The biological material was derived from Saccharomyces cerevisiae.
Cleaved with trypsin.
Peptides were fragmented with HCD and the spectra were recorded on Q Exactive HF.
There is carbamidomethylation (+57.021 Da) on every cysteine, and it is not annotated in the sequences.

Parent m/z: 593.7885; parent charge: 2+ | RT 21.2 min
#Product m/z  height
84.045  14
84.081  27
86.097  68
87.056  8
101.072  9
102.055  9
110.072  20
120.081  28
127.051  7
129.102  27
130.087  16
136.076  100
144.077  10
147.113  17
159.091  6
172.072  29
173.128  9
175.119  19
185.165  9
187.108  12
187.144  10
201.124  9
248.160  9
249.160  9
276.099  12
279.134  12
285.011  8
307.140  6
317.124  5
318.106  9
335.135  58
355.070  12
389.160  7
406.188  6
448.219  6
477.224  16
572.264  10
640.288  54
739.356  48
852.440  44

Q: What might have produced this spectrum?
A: NGYLVYACAR (0.99)

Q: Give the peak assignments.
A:
- imm. Y, 136.076
- imm. L/I, 86.097
- b3, 335.135
- y5, 640.288
- y6, 739.356
- y7, 852.440
- b2, 172.072
- y1, 175.119
- y4, 477.224
- a2, 144.077
- b3-NH3, 318.106
- a1, 87.056
- y3-NH3, 389.160
- b4, 448.219
- a3, 307.140
- y3, 406.188
- b3-H2O, 317.124

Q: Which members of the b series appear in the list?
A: b2, b3 and b4.